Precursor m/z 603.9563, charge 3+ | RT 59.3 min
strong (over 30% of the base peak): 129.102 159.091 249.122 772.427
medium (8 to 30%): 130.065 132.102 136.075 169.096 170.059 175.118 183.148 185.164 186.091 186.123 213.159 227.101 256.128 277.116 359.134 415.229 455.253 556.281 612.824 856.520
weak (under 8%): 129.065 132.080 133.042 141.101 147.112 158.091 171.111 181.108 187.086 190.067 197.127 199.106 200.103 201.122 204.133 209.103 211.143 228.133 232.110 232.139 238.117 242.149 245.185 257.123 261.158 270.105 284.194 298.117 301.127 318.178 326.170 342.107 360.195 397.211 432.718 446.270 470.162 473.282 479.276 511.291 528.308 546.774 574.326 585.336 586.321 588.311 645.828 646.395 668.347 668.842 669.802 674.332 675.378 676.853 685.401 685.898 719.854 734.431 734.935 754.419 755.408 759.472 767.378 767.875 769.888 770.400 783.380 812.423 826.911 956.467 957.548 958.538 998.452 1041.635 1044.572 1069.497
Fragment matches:
175.118: y1
232.139: y2
360.195: y3
473.282: y4
574.326: y5
675.378: y6
772.427: y7
957.548: y8
479.276: y8 2+
1044.572: y9
588.311: y10 2+
645.828: y11 2+
674.332: y12 2+
767.378: y13 2+
277.116: b2
158.091: y1-NH3
754.419: y7-H2O
755.408: y7-NH3
249.122: a2
359.134: int. WGD
159.091: Imm-W
Call: FEWGDMSK[Carbamidomethyl]PTTLQGR
Confidence in the match: 0.75
Lower-ranked matches: something unlisted (0.25)
Measured neutral mass: 1808.847 Da

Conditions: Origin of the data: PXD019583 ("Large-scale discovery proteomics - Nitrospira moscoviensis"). In terms of species, the sample is from Nitrospira moscoviensis. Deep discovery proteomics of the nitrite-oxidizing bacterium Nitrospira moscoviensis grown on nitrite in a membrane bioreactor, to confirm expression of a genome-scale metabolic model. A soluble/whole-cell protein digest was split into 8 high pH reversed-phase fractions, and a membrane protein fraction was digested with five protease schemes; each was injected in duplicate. Experimental condition: run type: fraction series; strain: M-1; genome: NZ_CP011801.1; material: cells; medium: NOB mineral salts medium with nitrite; setting: membrane bioreactor, steady state; extract: soluble protein fraction, high pH reversed-phase fractionated; fraction: high pH fraction 6. Digestion of the proteins employed trypsin. Measured on Q Exactive.